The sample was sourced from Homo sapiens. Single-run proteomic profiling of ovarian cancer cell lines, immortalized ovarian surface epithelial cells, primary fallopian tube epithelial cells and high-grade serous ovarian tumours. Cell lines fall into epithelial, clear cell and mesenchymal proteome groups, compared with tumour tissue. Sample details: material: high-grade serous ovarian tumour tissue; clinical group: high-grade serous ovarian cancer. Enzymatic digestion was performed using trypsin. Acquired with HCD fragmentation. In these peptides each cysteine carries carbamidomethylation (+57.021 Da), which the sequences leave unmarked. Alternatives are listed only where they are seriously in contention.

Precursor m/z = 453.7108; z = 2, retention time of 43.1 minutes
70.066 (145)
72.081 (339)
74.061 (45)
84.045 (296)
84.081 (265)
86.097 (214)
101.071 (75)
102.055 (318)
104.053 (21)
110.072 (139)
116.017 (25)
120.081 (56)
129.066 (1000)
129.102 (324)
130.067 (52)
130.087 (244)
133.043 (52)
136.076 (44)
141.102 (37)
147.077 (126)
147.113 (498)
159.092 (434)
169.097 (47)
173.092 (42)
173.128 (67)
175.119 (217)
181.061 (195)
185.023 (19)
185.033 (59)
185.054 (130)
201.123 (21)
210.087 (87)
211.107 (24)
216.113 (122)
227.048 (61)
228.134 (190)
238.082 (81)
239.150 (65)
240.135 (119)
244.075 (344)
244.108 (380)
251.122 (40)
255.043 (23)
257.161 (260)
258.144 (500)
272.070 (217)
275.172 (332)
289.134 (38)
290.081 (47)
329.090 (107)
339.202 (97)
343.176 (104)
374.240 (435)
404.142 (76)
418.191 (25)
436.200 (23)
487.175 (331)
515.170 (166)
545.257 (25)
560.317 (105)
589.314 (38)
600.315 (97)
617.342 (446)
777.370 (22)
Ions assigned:
147.11  y_1 +K
275.17  y_2 +Q
374.24  y_3 +V
560.32  y_4 +W
617.34  y_5 +G
777.37  y_6 +C
290.08  b_2 +EC
129.10  y_1-H2O
130.09  y_1-NH3
257.16  y_2-H2O
258.14  y_2-NH3
600.32  y_5-NH3
272.07  b_2-H2O
329.09  b_3-H2O
515.17  b_4-H2O
102.06  a_1
216.11  internal GW-CO
228.13  internal VQ
244.11  internal GW
343.18  internal GWV
404.14  internal CGW
72.08  imm(V)
84.05  imm(E-H2O)
84.08  imm(K-NH3)
101.07  imm(Q)
133.04  imm(C(cam))
159.09  imm(W)
Call: ECGWVQK
Confidence: 99%
PTMs: only the fixed ones
Elemental formula: C39H59N11O12S
Share of listed intensity explained: 61%
Cleavages seen: 6 of 6
Measured neutral mass: 905.407 Da
Residues the ladder does not order: none